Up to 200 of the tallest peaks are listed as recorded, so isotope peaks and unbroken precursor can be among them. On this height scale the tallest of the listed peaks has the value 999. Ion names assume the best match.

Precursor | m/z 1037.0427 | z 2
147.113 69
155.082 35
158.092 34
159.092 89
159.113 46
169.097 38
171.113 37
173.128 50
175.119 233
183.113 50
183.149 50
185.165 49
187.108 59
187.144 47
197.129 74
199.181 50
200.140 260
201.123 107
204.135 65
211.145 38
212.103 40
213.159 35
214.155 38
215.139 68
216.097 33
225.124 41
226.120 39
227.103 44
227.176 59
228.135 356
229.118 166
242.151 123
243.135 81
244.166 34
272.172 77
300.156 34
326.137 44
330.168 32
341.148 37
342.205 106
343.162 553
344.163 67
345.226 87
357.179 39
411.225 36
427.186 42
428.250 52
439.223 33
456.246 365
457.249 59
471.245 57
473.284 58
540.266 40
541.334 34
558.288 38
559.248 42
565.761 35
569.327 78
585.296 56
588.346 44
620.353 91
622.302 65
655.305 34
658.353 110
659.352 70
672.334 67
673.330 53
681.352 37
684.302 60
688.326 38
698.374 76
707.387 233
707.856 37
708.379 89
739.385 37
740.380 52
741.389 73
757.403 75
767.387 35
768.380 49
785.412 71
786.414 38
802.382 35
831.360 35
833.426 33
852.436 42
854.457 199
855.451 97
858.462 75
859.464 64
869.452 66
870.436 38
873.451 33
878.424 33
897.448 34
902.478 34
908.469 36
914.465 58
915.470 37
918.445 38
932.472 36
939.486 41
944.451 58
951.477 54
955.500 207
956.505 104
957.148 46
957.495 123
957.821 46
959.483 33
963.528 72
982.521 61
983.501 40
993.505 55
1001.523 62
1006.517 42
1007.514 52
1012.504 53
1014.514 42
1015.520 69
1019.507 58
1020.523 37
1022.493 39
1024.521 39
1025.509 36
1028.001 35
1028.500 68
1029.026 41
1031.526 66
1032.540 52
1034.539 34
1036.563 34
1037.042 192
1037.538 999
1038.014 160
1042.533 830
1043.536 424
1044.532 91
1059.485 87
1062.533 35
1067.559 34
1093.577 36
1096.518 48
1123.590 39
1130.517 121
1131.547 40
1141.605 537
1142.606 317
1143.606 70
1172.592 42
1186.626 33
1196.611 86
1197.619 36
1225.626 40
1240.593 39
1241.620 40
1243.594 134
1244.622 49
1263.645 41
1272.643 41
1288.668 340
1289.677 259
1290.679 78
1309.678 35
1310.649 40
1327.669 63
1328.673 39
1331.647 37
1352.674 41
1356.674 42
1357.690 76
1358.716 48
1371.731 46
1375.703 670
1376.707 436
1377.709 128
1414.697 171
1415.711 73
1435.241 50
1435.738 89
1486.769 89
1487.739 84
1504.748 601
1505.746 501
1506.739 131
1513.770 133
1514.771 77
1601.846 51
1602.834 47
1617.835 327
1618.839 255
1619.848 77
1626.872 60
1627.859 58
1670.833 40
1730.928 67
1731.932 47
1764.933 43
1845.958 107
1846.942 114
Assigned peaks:
- y1-NH3, 158.092
- int VS-CO, 159.113
- int VS-H2O, 169.097
- int GL, 171.113
- y1, 175.119
- int VS, 187.108
- int LL-CO, 199.181
- a2, 200.140
- int ID-CO, 201.123
- int LE-CO, 215.139
- int LE-H2O, 225.124
- int LL, 227.176
- b2, 228.135
- int ID, 229.118
- int LE, 243.135
- b3-NH3, 326.137
- int LES, 330.168
- int IDL, 342.205
- b3, 343.162
- b3 iso1, 344.163
- y3, 345.226
- a4, 428.250
- b4-NH3, 439.223
- b4, 456.246
- b4 iso1, 457.249
- int DLLE, 471.245
- y4, 473.284
- a5, 541.334
- b5, 569.327
- y5, 620.353
- b6-NH3, 681.352
- b6, 698.374
- y6, 707.387
- b7-H2O, 767.387
- b7-NH3, 768.380
- b7, 785.412
- b7 iso1, 786.414
- y7, 854.457
- b8-H2O, 914.465
- b8-H2O iso1, 915.470
- b8, 932.472
- y8, 955.500
- y8 iso1, 956.505
- b9-NH3, 1014.514
- y9-H2O, 1024.521
- y9-NH3, 1025.509
- p²⁺, 1037.042
- y9, 1042.533
- y9 iso1, 1043.536
- y9 iso2, 1044.532
- y10-H2O, 1123.590
- y10, 1141.605
- y10 iso1, 1142.606
- y10 iso2, 1143.606
- y11, 1288.668
- y11 iso1, 1289.677
- y11 iso2, 1290.679
- y12-H2O, 1357.690
- y12, 1375.703
- y12 iso1, 1376.707
- y12 iso2, 1377.709
- y13, 1504.748
- y13 iso1, 1505.746
- y13 iso2, 1506.739
- y14, 1617.835
- y14 iso1, 1618.839
- y14 iso2, 1619.848
- y15, 1730.928
- y15 iso1, 1731.932
- y16, 1845.958
Peptide candidates: {"NIDLLESFVSTFSFQGLR": "high"}
Elemental formula: C95H145N23O29
Calculated monoisotopic mass: 2072.0579 Da
Mass error: +6.3 ppm
Intensity explained: 58%
Bond coverage: 15 of 17
Measured neutral mass: 2072.071 Da
Order taken from the database: N1-I2, G16-L17

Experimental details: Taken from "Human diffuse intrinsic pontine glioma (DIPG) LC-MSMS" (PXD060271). Sample from Homo sapiens. Peptides were generated by digestion with trypsin. Precursors were fragmented using HCD; instrument: Q Exactive HF.